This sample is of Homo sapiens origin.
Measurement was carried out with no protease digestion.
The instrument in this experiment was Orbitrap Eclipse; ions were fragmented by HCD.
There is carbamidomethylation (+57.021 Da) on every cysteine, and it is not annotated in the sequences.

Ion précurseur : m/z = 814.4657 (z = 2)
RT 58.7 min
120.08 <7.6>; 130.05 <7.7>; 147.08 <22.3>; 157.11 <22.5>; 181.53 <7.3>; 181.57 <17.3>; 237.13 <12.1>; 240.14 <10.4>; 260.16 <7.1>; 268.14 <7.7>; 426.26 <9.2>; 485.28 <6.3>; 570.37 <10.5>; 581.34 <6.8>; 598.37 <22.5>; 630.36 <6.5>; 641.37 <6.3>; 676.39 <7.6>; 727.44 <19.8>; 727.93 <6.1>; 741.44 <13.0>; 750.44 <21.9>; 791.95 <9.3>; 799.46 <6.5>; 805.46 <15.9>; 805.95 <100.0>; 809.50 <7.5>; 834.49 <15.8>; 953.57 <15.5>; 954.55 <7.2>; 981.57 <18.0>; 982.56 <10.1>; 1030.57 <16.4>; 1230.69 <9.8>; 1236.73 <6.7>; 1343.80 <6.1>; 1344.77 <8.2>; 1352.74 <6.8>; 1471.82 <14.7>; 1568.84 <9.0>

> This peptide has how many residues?
14 residues.

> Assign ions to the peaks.
  147.08 y1
  260.16 y2
  1030.57 y9
  1230.69 y11
  1471.82 y13
  485.28 b4
  598.37 b5
  426.26 b7++
  641.37 b11++
  741.44 b13++
  130.05 y1-NH3
  268.14 b2-NH3
  581.34 b5-NH3
  834.49 b7-NH3
  981.57 b8-NH3
  676.39 b12-NH3++
  570.37 a5
  805.46 p-H2O++
  805.95 p-NH3++
  120.08 Imm-F

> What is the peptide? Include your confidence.
RQLSLPRFPSVSLQ
Estimated probability: 99%
Also possible: nothing close

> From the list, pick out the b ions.
b4, b5, b7, b11 and b13.

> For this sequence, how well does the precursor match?
The m/z should be 814.4676 in theory, so the error is -2.3 ppm.

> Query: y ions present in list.
y1, y2, y9, y11 and y13.

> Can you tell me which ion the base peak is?
For m/z 805.95, the assignment is p-NH3++: the whole peptide after loss of ammonia.